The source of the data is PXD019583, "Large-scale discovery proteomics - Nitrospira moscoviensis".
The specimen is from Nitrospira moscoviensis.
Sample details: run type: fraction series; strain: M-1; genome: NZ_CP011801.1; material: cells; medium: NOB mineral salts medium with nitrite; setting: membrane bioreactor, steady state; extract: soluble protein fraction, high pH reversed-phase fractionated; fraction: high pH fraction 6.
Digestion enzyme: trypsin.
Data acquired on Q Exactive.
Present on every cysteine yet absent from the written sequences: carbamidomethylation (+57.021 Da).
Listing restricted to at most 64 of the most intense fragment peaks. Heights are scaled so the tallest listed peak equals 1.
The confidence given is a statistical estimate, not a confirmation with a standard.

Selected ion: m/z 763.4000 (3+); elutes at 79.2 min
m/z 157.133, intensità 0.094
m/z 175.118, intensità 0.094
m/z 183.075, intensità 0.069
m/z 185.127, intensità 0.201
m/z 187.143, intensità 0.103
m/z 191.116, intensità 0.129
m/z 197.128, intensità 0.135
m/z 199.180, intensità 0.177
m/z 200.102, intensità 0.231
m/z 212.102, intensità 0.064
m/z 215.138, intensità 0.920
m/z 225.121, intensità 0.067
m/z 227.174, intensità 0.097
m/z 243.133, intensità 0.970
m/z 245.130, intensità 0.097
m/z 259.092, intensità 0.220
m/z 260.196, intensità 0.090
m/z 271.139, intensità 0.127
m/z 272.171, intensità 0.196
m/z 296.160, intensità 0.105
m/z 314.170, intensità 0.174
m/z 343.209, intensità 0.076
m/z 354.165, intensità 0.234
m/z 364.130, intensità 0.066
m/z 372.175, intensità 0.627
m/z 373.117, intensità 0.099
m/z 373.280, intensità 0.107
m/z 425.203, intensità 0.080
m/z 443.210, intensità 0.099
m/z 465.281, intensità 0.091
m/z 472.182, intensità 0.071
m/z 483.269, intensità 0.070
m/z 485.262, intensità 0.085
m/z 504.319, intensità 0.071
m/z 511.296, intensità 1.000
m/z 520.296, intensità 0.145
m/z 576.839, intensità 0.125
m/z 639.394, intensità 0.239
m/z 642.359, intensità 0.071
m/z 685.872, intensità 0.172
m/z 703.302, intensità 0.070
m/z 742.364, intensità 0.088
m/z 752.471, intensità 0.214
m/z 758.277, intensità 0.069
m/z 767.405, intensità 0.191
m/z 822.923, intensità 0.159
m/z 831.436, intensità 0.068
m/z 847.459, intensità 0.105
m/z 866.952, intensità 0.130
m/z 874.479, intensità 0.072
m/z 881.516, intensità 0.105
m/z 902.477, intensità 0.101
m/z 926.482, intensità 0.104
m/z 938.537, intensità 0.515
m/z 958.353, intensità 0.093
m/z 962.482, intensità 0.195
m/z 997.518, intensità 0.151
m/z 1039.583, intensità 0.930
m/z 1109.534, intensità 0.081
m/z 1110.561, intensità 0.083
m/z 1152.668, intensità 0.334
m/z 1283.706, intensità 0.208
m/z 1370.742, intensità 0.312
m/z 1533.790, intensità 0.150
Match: LEELAAQYSMITGELKPAAPR, high, 99%
Chemical formula: C101H166N26O32S; Calculated mass: 2287.1882 Da; Mass error: -4.4 ppm; Explained intensity: 79%; Backbone bonds with an ion: 18 of 20; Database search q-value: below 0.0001
Peak annotations:
mz,ion
157.13,internal LA-CO
175.12,y1
185.13,internal LA
200.10,internal AQ
215.14,a2
225.12,b2-H2O
243.13,b2
245.13,internal MI
259.09,internal EE
271.14,internal AAQ
272.17,y2
296.16,internal ELA-H2O
314.17,internal ELA
343.21,y3
354.17,b3-H2O
372.18,b3
443.21,internal EELA
485.26,b4
511.30,y5
520.30,y10++
576.84,y11++
639.39,y6
642.36,y12++
685.87,y13++
752.47,y7
767.41,y14++
822.92,y15-NH3++
831.44,y15++
866.95,y16++
881.52,y8
902.48,y17++
938.54,y9
1039.58,y10
1152.67,y11
1283.71,y12
1370.74,y13
1533.79,y14